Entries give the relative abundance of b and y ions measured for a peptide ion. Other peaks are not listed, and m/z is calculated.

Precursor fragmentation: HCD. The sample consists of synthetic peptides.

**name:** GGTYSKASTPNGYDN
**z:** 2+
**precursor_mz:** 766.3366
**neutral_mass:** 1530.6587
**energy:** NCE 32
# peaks
1. 133.0608: 569 <y1>
2. 216.0979: 320 <b3>
3. 248.0877: 999 <y2>
4. 411.1510: 140 <y3>
5. 466.1932: 180 <b5>
6. 468.1725: 110 <y4>
7. 561.2647: 110 <b12++>
8. 594.2882: 210 <b6>
9. 665.3253: 549 <b7>
10. 679.2682: 789 <y6>
11. 752.3574: 400 <b8>
12. 780.3159: 150 <y7>
13. 853.4050: 769 <b9>
14. 1064.5007: 120 <b11>
15. 1066.4800: 110 <y10>
16. 1121.5222: 180 <b12>
17. 1153.5120: 190 <y11>
18. 1284.5854: 80 <b13>

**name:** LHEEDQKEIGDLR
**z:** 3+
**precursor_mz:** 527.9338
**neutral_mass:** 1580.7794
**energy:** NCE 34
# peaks
1. 175.1190: 90 <y1>
2. 251.1503: 380 <b2>
3. 288.2030: 999 <y2>
4. 380.1928: 110 <b3>
5. 403.2299: 20 <y3>
6. 415.7402: 30 <y7++>
7. 460.2514: 240 <y4>
8. 479.7694: 20 <y8++>
9. 505.2329: 40 <b8++>
10. 509.2354: 40 <b4>
11. 537.2829: 20 <y9++>
12. 573.3355: 340 <y5>
13. 601.8042: 20 <y10++>
14. 624.2624: 120 <b5>
15. 666.3255: 70 <y11++>
16. 702.3781: 360 <y6>
17. 734.8550: 30 <y12++>
18. 752.3210: 60 <b6>
19. 830.4730: 70 <y7>
20. 880.4159: 10 <b7>
21. 958.5316: 10 <y8>
22. 1073.5586: 10 <y9>

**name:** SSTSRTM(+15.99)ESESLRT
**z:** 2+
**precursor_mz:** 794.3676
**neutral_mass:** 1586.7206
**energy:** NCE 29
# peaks
1. 175.0713: 62 <b2>
2. 276.1666: 156 <y2>
3. 389.2507: 125 <y3>
4. 476.2827: 905 <y4>
5. 519.2521: 312 <b5>
6. 556.7299: 94 <b10++>
7. 600.2458: 94 <b11++>
8. 605.3253: 125 <y5>
9. 692.3574: 812 <y6>
10. 734.8384: 999 <b13++>
11. 821.4000: 250 <y7>
12. 896.3778: 343 <b8>
13. 968.4354: 94 <y8>
14. 1069.4830: 250 <y9>
15. 1112.4524: 406 <b10>
16. 1199.4845: 219 <b11>
17. 1312.5685: 187 <b12>

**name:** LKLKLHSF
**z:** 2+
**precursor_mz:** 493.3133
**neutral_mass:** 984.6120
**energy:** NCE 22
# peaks
1. 166.0863: 170 <y1>
2. 242.1863: 380 <b2>
3. 253.1183: 270 <y2>
4. 355.2704: 80 <b3>
5. 367.2578: 70 <b6++>
6. 390.1772: 90 <y3>
7. 410.7738: 360 <b7++>
8. 436.7713: 270 <y7++>
9. 483.3653: 70 <b4>
10. 503.2613: 90 <y4>
11. 631.3562: 180 <y5>
12. 733.5083: 190 <b6>
13. 744.4403: 999 <y6>

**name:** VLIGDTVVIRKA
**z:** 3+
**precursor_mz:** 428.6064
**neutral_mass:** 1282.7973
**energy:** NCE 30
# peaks
1. 213.1598: 450 <b2>
2. 218.1499: 30 <y2>
3. 293.7054: 40 <y5++>
4. 343.2396: 50 <y6++>
5. 374.2510: 180 <y3>
6. 393.7634: 140 <y7++>
7. 451.2769: 130 <y8++>
8. 479.7876: 599 <y9++>
9. 487.3351: 430 <y4>
10. 536.3297: 749 <y10++>
11. 586.4035: 999 <y5>
12. 592.8717: 180 <y11++>
13. 599.3399: 40 <b6>
14. 685.4719: 330 <y6>
15. 786.5196: 260 <y7>
16. 901.5466: 200 <y8>
17. 958.5680: 749 <y9>